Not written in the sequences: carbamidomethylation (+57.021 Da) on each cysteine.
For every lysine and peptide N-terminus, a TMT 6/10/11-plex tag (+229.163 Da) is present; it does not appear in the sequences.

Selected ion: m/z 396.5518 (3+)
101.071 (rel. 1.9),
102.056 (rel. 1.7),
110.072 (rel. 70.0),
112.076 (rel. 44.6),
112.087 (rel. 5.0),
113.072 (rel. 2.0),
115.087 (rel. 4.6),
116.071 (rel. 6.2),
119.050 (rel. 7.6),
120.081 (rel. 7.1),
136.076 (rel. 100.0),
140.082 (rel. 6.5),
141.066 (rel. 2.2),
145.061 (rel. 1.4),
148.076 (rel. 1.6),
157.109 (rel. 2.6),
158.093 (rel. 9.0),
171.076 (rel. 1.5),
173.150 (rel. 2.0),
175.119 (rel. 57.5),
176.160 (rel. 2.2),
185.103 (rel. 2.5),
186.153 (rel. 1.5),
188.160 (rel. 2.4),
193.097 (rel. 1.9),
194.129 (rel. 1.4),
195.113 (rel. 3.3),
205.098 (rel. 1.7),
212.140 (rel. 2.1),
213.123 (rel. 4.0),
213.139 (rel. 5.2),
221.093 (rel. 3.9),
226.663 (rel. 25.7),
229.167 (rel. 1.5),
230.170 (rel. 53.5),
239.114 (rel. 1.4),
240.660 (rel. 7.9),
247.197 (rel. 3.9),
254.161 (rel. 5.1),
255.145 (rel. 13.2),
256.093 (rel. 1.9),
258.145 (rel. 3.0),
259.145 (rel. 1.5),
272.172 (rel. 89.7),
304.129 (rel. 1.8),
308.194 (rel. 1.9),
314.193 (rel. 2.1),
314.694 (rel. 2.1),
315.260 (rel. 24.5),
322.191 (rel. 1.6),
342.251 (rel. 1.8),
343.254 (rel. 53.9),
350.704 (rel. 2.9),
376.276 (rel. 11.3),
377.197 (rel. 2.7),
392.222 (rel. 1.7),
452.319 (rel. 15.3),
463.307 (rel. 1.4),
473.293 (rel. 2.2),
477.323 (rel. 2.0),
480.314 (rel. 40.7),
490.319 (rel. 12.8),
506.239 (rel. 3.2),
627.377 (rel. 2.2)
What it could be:
* LHYGTDPR	almost certain, 99%
Modified residues: only the fixed ones
Chemical formula: C50[13C]4H83N14[15N]O15
Monoisotopic mass: 1186.6298 Da
Precursor mass error: +3.2 ppm
Share of listed intensity explained: 73%
Cleavages seen: 6 of 7
Source protein: FAD synthase (Flad1, Q8R123)
Taxon: Mus musculus
Precursor neutral mass: 1186.634 Da
Peaks accounted for: 110.072 is immonium H, 112.087 is immonium R-NH3, 136.076 is immonium Y, 157.109 is y1-H2O, 158.093 is y1-NH3, 175.119 is y1, 193.097 is internal YG-CO, 221.093 is internal YG, 230.170 is whole tag, 240.660 is b2^2, 254.161 is y2-H2O, 255.145 is y2-NH3, 272.172 is y2, 315.260 is a1, 322.191 is b3^2, 343.254 is b1, 350.704 is b4^2, 392.222 is b5-H2O^2, 452.319 is a2, 480.314 is b2

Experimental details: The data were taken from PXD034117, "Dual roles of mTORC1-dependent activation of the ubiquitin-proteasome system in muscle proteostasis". Taxon: Mus musculus. Sample conditions: material: skeletal muscle. The proteins had been digested by trypsin. The mass spectrometer was Q Exactive HF.